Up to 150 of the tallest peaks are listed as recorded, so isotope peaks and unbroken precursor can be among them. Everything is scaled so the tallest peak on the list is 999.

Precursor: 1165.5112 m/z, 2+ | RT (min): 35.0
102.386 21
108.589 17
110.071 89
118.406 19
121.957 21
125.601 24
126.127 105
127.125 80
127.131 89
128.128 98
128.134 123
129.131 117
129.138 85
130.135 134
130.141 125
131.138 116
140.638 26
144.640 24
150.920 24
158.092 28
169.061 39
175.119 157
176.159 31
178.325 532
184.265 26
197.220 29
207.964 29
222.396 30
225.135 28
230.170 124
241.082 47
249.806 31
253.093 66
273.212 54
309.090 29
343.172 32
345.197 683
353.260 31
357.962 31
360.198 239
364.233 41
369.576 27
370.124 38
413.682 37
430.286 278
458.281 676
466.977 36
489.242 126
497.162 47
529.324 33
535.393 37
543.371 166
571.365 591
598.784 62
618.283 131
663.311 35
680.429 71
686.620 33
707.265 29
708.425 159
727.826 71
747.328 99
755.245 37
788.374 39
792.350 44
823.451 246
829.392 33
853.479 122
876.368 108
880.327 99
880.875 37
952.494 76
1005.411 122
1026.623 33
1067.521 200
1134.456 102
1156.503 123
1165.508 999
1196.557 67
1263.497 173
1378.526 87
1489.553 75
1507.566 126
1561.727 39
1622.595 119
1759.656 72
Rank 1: [TMT6plex]-DLIHDQ[Deamidated]DEEEEEEEGQR
Estimated confidence: 99%
Modifications: a TMT 6/10/11-plex tag on the N-terminus and deamidation on Q6
Formula: C91[13C]4H145N24[15N]O43
Monoisotopic mass: 2329.0033 Da
Intensity explained: 82%
Cleavages seen: 15 of 16
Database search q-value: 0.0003
Precursor neutral mass: 2329.008 Da
Order not shown by the fragments: G15-Q16
Peak annotations: 175.119: y1, 360.198: y3, 489.242: y4, 618.283: y5, 747.328: y6, 876.368: y7, 1005.411: y8, 1134.456: y9, 1263.497: y10, 1378.526: y11, 1507.566: y12, 1622.595: y13, 1759.656: y14, 880.327: y14²⁺, 345.197: b1, 458.281: b2, 571.365: b3, 708.425: b4, 823.451: b5, 952.494: b6, 1067.521: b7, 1196.557: b8, 598.784: b8²⁺, 663.311: b9²⁺, 727.826: b10²⁺, 792.350: b11²⁺, 158.092: y1-NH3, 343.172: y3-NH3, 1489.553: y12-H2O, 430.286: a2, 543.371: a3, 680.429: a4, 1156.503: prec-H2O²⁺, 1165.508: prec²⁺, 253.093: HD internal, 364.233: LIH internal, 497.162: HDQ[Deamidated]D internal, 110.071: immonium H, 230.170: tag ion, 126.127: tag reporter, 127.125: tag reporter, 127.131: tag reporter, 128.128: tag reporter, 128.134: tag reporter, 129.131: tag reporter, 129.138: tag reporter, 130.135: tag reporter, 130.141: tag reporter, 131.138: tag reporter

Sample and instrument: The sample was prepared from Mus musculus. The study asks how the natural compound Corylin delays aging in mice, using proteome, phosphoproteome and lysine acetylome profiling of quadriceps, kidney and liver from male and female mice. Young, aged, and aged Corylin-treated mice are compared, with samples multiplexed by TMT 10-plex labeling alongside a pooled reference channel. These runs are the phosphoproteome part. Sample details: strain: C57BL/6J; material: quadriceps muscle; extract: TiO2 phosphopeptide enrichment (acetyl-lysine flow-through); sex: male; mixed groups: young, aged, aged + Corylin, pooled reference. For digestion, trypsin was used. Instrument for these spectra: Orbitrap Fusion Lumos.